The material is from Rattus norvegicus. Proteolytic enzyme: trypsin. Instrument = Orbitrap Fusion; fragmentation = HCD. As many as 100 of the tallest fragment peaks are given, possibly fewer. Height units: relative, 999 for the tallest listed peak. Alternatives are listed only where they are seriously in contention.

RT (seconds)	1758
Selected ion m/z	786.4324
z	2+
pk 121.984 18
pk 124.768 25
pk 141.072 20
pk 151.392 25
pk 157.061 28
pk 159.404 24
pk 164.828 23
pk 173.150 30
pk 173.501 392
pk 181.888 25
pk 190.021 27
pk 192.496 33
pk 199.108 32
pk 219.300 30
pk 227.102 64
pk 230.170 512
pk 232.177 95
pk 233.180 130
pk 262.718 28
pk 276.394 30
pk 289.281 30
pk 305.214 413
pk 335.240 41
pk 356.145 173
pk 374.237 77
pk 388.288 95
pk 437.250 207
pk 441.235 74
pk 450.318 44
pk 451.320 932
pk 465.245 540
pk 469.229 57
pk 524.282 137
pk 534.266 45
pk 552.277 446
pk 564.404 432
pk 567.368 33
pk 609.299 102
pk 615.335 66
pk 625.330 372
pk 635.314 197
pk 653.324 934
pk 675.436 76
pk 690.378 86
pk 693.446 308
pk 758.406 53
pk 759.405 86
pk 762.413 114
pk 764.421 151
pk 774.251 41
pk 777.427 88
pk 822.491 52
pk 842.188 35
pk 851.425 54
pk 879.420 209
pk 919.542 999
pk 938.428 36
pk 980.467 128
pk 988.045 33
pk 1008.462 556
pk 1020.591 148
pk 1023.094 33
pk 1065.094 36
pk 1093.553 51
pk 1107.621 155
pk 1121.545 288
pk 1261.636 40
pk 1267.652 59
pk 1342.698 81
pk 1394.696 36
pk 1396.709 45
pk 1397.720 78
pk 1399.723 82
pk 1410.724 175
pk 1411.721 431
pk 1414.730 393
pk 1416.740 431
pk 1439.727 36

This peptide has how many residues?
Peptide length = 8 residues.

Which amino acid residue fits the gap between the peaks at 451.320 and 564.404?
Delta = 113.084; match: leucine or isoleucine (L/I) (residue mass 113.084).

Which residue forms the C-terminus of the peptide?
K = lysine.

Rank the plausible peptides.
(+304.21)-C(+57.02)STPEEIK(+304.21) (almost certain, 99%)

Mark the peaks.
| m/z | ion |
|---|---|
| 919.542 | y5 |
| 653.324 | b3 |
| 451.320 | y1 |
| 1008.462 | b6 |
| 465.245 | b1 |
| 552.277 | b2 |
| 564.404 | y2 |
| 305.214 | tag ion |
| 625.330 | a3 |
| 693.446 | y3 |
| 1121.545 | b7 |
| 879.420 | b5 |
| 437.250 | a1 |
| 635.314 | b3-H2O |
| 356.145 | internal-PEE |
| 1107.621 | y7 |
| 1020.591 | y6 |
| 524.282 | a2 |
| 980.467 | a6 |
| 777.427 | prec-H2O^2 |
| 675.436 | y3-H2O |
| 227.102 | internal-PE |
| 469.229 | internal-PEEI |
| 851.425 | a5 |
| 822.491 | y4 |
| 1093.553 | a7 |
| 534.266 | b2-H2O |
| 199.108 | internal-TP |

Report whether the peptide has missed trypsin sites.
There are none.

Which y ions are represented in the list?
y1, y2, y3, y4, y5, y6 and y7.

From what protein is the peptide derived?
Destrin (Dstn, Q7M0E3), residues 23 to 30; number of other genes with the same peptide: 1.

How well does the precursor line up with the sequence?
From the calculated m/z, 786.4334, an error of -1.2 ppm follows.